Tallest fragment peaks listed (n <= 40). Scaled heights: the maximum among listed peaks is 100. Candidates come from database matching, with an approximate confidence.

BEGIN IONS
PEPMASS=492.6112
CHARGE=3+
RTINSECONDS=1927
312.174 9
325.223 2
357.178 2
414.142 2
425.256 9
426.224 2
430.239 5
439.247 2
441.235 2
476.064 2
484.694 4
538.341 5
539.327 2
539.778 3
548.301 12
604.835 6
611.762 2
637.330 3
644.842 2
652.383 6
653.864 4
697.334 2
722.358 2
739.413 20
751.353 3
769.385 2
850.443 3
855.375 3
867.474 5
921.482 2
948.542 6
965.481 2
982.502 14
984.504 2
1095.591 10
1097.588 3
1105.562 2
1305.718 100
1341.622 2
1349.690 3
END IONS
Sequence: GLPILDQSNLLHR
Confidence: 99%
Calculated monoisotopic mass: 1474.8256 Da
Precursor mass error: -9.4 ppm
Matched intensity: 76%
Backbone bonds with an ion: 10 of 12
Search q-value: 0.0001
Protein match: Translation initiation factor 5A-like N-terminal domain-containing protein (PDIGIT_LOCUS13997, A0A9W4UTE0)
Protein's organism: Periconia digitata
Precursor neutral mass: 1474.812 Da
Residues the ladder does not order: G1-L2, H12-R13
Identified fragments:
ion	m/z
y2	312.174
y3	425.256
y4	538.341
y9-17^2	539.778
y9^2	548.301
y10^2	604.835
y11-17^2	644.842
y5	652.383
y6	739.413
y7-17	850.443
y7	867.474
y8-17	965.481
y8	982.502
y9	1095.591
y11	1305.718

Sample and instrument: The biological material was derived from Periconia digitata. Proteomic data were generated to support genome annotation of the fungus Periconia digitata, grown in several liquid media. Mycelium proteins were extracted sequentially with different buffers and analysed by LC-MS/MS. Conditions of this sample: strain: Y3 (CNCM I-4278); material: mycelium. Proteins were cut into peptides with trypsin. Spectra were acquired on timsTOF Pro.